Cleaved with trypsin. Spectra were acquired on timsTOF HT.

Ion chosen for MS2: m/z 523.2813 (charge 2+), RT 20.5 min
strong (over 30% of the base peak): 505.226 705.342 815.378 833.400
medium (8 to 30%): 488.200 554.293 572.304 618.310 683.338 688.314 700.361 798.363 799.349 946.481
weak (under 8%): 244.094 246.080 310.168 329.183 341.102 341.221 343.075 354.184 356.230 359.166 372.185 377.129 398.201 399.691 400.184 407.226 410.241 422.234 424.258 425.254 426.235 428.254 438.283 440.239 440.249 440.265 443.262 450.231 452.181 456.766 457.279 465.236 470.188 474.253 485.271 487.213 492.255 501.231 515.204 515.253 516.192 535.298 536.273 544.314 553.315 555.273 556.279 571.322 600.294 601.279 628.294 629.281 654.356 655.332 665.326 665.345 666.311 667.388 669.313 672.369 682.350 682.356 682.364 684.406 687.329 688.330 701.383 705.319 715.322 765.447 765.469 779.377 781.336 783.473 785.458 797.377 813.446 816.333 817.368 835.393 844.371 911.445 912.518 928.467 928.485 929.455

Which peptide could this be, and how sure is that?
VIQSIKNED
Conf.: 0.99

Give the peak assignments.
NE internal at 244.094, IQS internal at 329.183, b(3) at 341.221, IKN internal at 356.230, y(3) at 377.129, b(4)-H2O at 410.241, b(4) at 428.254, SIKN internal at 443.262, b(8)^2 at 456.766, QSIK internal at 457.279, y(8)-NH3^2 at 465.236, IKNE internal at 485.271, y(4)-H2O at 487.213, y(4)-NH3 at 488.200, y(4) at 505.226, y(5)-H2O at 600.294, y(5)-NH3 at 601.279, y(5) at 618.310, y(6)-H2O at 687.329, y(6)-NH3 at 688.314, y(6) at 705.342, b(7)-H2O at 765.469, b(7) at 783.473, y(7)-H2O at 815.378, y(7) at 833.400, b(8) at 912.518, y(8)-H2O at 928.467, y(8)-NH3 at 929.455, y(8) at 946.481